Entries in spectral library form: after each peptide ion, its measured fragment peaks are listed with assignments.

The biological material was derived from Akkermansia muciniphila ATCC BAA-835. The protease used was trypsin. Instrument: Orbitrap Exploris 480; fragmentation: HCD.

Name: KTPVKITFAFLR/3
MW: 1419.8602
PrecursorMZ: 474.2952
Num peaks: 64
101.11 3 a1
110.07 2
120.08 9 Imm-F
129.10 100
151.09 4
168.11 2
169.13 17 internal-PV-CO
171.11 3 internal-TP-CO
175.12 8 y1
185.13 7
197.13 11 internal-PV
199.11 3 internal-TP
209.09 2
212.14 5 b2-H2O
213.12 4 b2-NH3
219.11 2 internal-FA
221.13 5 internal-TF-CO
228.17 5 internal-VK
230.15 6 b2
232.14 2
249.12 2 internal-TF
271.18 2 y2-NH3
280.17 2 internal-TPV-H2O
288.20 3 y2
298.18 3 internal-TPV
325.22 13 b6-H2O 2+
369.25 3
397.91 2 y10 3+
400.69 5
408.26 2 b4-H2O
410.31 2
414.69 3
418.24 2 y3-NH3
420.30 3
426.27 5 b4
435.27 12 y3
438.31 8 internal-PVKI
468.29 2 precursor-H2O 3+
468.62 4 precursor-NH3 3+
489.29 2
489.79 2 y8-NH3 2+
498.31 16 y8 2+
506.31 27 y4
521.35 3
539.35 6 internal-PVKIT
547.84 3 y9 2+
554.37 5 b5
587.37 3 y10-H2O 2+
596.37 24 y10 2+
624.87 2
637.88 3 y11-H2O 2+
638.38 4 y11-H2O 2+ isotope
646.89 11 y11 2+
649.44 2 b6-H2O
651.88 3
653.38 31 y5
710.40 2
736.41 2 y6-H2O
737.41 2
754.42 56 y6
851.44 4
867.51 34 y7
995.60 24 y8
1094.67 6 y9
Match confidence: 0.99

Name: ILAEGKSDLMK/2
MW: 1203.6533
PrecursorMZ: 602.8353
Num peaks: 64
104.05 5 Imm-M
110.07 36
129.10 29 y1-H2O
130.09 10 y1-NH3
147.11 19 y1
155.08 4
157.13 5 internal-LA-CO
175.12 11
185.13 6 internal-LA
186.12 5 internal-GK
199.18 63 a2
225.14 4
227.18 40 b2
235.12 5
244.17 4
258.11 4 internal-AEG
262.15 5
272.17 16
278.15 7 y2
298.21 8 b3
389.71 5 y7 2+
391.24 9 y3
400.27 11
435.27 9
445.23 9 y8-H2O 2+
454.23 8 y8 2+
455.26 12 b9-H2O 2+
489.75 40 y9 2+
506.27 4 y4
537.61 8
537.94 5
546.29 44 y10 2+
552.79 4
553.79 6
554.31 7
569.96 4
570.29 4
576.31 5
580.80 6
585.29 9
588.26 4
593.30 14 y5
593.81 11
625.36 4
632.31 6
668.38 4
675.84 4
701.34 10
728.43 10
737.38 8
744.39 7
761.35 4
762.42 4
778.41 36 y7
814.43 10 b8
832.39 11
889.44 5 y8-H2O
907.45 32 y8
927.51 5 b9
932.52 9
945.47 4
960.49 5 y9-H2O
978.49 100 y9
1091.57 18 y10
Match confidence: 0.99